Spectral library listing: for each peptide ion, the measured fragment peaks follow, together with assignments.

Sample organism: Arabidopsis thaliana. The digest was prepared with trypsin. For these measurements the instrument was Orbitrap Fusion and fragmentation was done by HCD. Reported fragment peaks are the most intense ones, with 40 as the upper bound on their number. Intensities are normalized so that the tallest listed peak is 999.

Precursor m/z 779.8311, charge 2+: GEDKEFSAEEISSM
102.055,215 E immonium
104.053,95 M immonium
120.081,107 F immonium
129.102,129
133.032,91
147.076,161 internal SS-CO
150.058,752 y1
159.076,131 a2
175.071,336 internal SS
187.071,104 b2
201.087,88 internal AE
219.080,145 y2-H2O
237.090,779 y2
244.129,117 internal DK
259.092,190 internal EE
288.102,138
306.112,151 y3-H2O
312.157,82
324.123,258 y3
330.129,92 internal AEE
417.166,130
430.195,84 b4
497.213,100 b9²⁺
541.225,141 b5-H2O
559.237,265 b5
561.735,80 b10²⁺
678.309,101 a6
688.285,95
706.304,330 b6
775.326,77 b7-H2O
793.335,247 b7
846.359,142 b8-H2O
864.373,331 b8
936.394,114
975.401,163 b9-H2O
993.415,488 b9
1104.448,220 b10-H2O
1122.456,999 b10
1235.542,217 b11
1304.564,77 b12-H2O
Confidence: 99%

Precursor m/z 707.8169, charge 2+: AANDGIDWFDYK
115.086,549 a2
129.102,147 y1-H2O
130.065,131
130.086,136 y1-NH3
136.076,324 Y immonium
143.081,472 b2
147.113,322 y1
159.091,479 W immonium
170.060,132
181.632,198
186.087,143 internal AN
230.077,591 internal ND
244.093,245
257.125,181 b3
274.120,141 internal DW-CO
279.098,141 internal DY
287.099,240 internal NDG
302.114,380 internal DW
305.129,216
310.176,823 y2
322.155,434
341.110,371
359.120,449
372.152,135 b4
393.141,151
425.203,508 y3
448.150,160
522.185,256
564.211,145 internal DWFD
572.272,373 y4
691.238,175
758.352,331 y5
759.356,516
873.378,529 y6
874.383,999
987.462,208
1043.487,150 y8
1044.487,666
1159.517,409
1273.562,194
Confidence: 99%

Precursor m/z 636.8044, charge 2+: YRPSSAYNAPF
110.071,20
136.075,95 Y immonium
143.118,35
171.112,38
181.633,78
217.082,32
263.139,999 y2
272.171,29
278.114,36 internal YN
303.145,60 b2-NH3
320.171,69 b2
334.177,56 y3
398.178,50
470.220,55 b8²⁺
483.229,46
497.199,19
505.739,70 b9²⁺
511.262,36
554.211,40
591.287,25 b5
610.329,26
634.325,31
662.327,126 b6
663.315,20
757.396,37
797.394,40 a7
825.390,106 b7
830.384,19
886.439,22
911.431,54 a8
922.409,21 b8-NH3
939.430,240 b8
982.473,720 a9
982.704,24
983.461,27
992.462,24 b9-H2O
993.442,49 b9-NH3
1001.467,24
1010.468,438 b9
1011.455,23
Confidence: 99%

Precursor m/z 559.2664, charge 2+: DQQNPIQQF
84.045,440 Q-NH3 immonium
86.097,759 L/I immonium
101.072,661 Q immonium
112.114,277
120.082,971 F immonium
133.063,296
141.068,292
166.089,773 y1
183.152,999
187.110,375
187.147,292
211.147,821
213.163,521
226.086,212 b2-H2O
231.116,211
237.128,232
239.118,216
240.101,492
241.158,515
243.113,386
244.096,494 b2
257.128,297
276.139,791 y2-H2O
277.123,803 y2-NH3
280.170,226
294.149,268 y2
298.181,495
339.208,413 internal PIQ
372.157,297 b3
388.158,261
404.200,408 y3-H2O
405.184,267 y3-NH3
427.234,244
428.199,263
469.176,287 b4-NH3
471.219,240
486.203,774 b4
566.231,224 b5-NH3
583.258,314 b5
790.413,219
Confidence: 99%

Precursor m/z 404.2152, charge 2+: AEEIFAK
84.044,105 E-H2O immonium
84.081,94 K-NH3 immonium
86.096,261 L/I immonium
102.055,338 E immonium
119.049,53
120.081,268 F immonium
129.102,156 y1-H2O
130.086,94 y1-NH3
136.076,999
147.044,57
147.113,230 y1
155.081,204
173.092,568 a2
175.119,248
200.140,51 y2-H2O
201.087,218 b2
204.134,53
215.139,121
218.150,304 y2
233.092,108
243.134,128
259.092,70
288.203,129
329.193,87
354.166,53
365.219,348 y3
372.186,88
390.203,71 internal EIF
401.287,90
478.303,123 y4
512.330,53
513.322,57
529.345,111
530.348,192
589.334,67 y5-H2O
607.344,167 y5
610.339,72
627.364,132
643.387,87
644.391,273
Confidence: 98%